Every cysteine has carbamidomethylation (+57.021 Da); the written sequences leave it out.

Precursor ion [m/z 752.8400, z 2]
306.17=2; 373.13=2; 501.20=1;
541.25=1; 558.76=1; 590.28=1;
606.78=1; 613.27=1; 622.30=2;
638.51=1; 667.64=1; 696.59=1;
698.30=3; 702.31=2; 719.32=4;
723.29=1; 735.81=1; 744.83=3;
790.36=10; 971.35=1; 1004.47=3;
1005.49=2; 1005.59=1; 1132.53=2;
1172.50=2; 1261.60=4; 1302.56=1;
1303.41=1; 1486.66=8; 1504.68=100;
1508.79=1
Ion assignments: 590.28 is y_5+, 719.32 is y_6+ +E, 790.36 is y_7+ +A, 1004.47 is y_8+ +K[hydroxyisobutyryl], 1132.53 is y_9+ +Q, 1261.60 is y_10+ +E, 373.13 is b_3+ +NEE, 501.20 is b_4+ +Q, 1172.50 is b_9+, 622.30 is y_10-H2O++, 698.30 is b_5-NH3+, 1504.68 is parent+
Candidates:
#1 NEEQK[hydroxyisobutyryl]AEQEEGK | 90%
Modifications: hydroxyisobutyrylation on K5; Chemical formula: C60H97N17O28; Calculated mass: 1503.6689 Da; Cleavages seen: 7 of 11; Source protein: Pinin (Pnn, O35691); Location: 299-310; Neutral mass: 1503.665 Da; Residues the ladder does not order: N1-E2, Q8-E9, E10-K12

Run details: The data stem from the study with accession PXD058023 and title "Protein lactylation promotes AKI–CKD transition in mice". Sample origin: Mus musculus. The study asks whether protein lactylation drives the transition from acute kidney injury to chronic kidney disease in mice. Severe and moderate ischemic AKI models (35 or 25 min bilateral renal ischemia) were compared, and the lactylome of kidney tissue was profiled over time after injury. Recorded for this sample: material: kidney. Digest: trypsin. The experiment used timsTOF Pro as its mass spectrometer. Charge deconvolution was applied to those fragments whose charge was readable.